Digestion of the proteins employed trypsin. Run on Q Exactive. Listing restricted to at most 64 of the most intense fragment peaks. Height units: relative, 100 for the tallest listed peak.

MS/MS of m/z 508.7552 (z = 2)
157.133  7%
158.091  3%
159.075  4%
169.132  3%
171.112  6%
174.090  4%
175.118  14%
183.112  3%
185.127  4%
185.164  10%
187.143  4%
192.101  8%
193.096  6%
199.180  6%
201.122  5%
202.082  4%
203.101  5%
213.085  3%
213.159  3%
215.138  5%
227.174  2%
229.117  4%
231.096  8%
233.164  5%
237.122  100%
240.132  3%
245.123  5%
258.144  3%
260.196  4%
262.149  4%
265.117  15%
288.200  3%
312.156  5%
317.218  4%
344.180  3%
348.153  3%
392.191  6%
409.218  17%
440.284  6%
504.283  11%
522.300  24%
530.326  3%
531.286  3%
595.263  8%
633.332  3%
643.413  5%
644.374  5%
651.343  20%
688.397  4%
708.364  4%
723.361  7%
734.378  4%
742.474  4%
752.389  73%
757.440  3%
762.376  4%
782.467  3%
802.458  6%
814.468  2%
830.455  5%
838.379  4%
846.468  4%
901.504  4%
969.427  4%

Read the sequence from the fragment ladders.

For precursor m/z 508.7552 and charge 2+: neutral mass 1015.496 Da.

For the y series, read from the C-terminus and start from water plus a proton (19.018):
y1 175.118: +156.100 = R
y2 262.149: +87.031 = S
y3 409.218: +147.069 = F
y4 522.300: +113.082 = L/I
y5 651.343: +129.043 = E
y6 752.389: +101.046 = T
End of the y ladder to MH+: 264.11 = a gap consistent with T + Y

So far the sequence reads [264.11 Da]TELFSR, with masses in place of the unread parts. L is written for L/I.

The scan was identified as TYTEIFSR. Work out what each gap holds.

264.11 Da is TY, whose residues add up to 264.111.
Peptide mass: 1015.497 Da (calculated).

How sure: 0.99
Peak annotations:
| m/z | ion |
|---|---|
| 237.122 | a2 |
| 752.389 | y6 |
| 522.300 | y4 |
| 651.343 | y5 |
| 409.218 | y3 |
| 265.117 | b2 |
| 175.118 | y1 |
| 231.096 | internal TE |
| 392.191 | y3-NH3 |
| 245.123 | y2-NH3 |
| 203.101 | internal TE-CO |
| 262.149 | y2 |
| 734.378 | y6-H2O |
| 344.180 | internal TEI |
| 158.091 | y1-NH3 |
| 348.153 | b3-H2O |
| 213.085 | internal TE-H2O |
| 633.332 | y5-H2O |